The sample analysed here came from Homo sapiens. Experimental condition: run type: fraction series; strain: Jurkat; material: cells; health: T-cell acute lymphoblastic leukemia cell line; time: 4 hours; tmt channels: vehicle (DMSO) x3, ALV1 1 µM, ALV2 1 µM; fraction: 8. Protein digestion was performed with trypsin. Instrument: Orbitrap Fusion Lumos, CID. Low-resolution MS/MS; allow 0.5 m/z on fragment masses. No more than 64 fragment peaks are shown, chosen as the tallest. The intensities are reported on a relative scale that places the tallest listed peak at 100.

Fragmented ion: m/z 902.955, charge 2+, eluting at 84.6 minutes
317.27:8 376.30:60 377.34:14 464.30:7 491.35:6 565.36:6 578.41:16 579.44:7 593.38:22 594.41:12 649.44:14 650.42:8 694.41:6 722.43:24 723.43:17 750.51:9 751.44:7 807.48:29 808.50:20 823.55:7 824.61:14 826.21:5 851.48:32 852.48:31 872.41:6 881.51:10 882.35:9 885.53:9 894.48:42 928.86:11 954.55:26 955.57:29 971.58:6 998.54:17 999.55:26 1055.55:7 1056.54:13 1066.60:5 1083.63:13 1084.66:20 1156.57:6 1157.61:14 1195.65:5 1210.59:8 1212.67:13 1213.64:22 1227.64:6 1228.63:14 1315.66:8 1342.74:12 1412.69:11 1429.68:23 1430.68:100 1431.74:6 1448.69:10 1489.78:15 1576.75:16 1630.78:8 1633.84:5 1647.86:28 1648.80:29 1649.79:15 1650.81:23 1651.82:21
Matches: {"(tmt)-SFEEEFGTASDK(tmt)": 0.99}
Monoisotopic mass: 1803.8933 Da; Intensity explained: 40%; Backbone bonds with an ion: 11 of 11; Stretches of unproven order: none
Interpreted peaks:
317.27 8 b1
376.30 60 y1
377.34 14 y1 isotope
464.30 7 b2
491.35 6 y2
565.36 6 a3
578.41 16 y3
579.44 7 y3 isotope
593.38 22 b3
594.41 12 unassigned
649.44 14 y4
650.42 8 unassigned
694.41 6 a4
722.43 24 b4
723.43 17 unassigned
750.51 9 y5
751.44 7 unassigned
807.48 29 y6
808.50 20 y6 isotope
823.55 7 a5
824.61 14 unassigned
826.21 5 unassigned
851.48 32 b5
852.48 31 unassigned
872.41 6 unassigned
881.51 10 unassigned
882.35 9 unassigned
885.53 9 unassigned
894.48 42 unassigned
928.86 11 unassigned
954.55 26 y7
955.57 29 unassigned
971.58 6 unassigned
998.54 17 b6
999.55 26 unassigned
1055.55 7 b7
1056.54 13 unassigned
1066.60 5 y8-17
1083.63 13 y8
1084.66 20 unassigned
1156.57 6 b8
1157.61 14 unassigned
1195.65 5 y9-17
1210.59 8 b9-17
1212.67 13 y9
1213.64 22 unassigned
1227.64 6 b9
1228.63 14 unassigned
1315.66 8 unassigned
1342.74 12 unassigned
1412.69 11 unassigned
1429.68 23 b11
1430.68 100 unassigned
1431.74 6 unassigned
1448.69 10 unassigned
1489.78 15 unassigned
1576.75 16 unassigned
1630.78 8 unassigned
1633.84 5 unassigned
1647.86 28 unassigned
1648.80 29 unassigned
1649.79 15 unassigned
1650.81 23 unassigned
1651.82 21 unassigned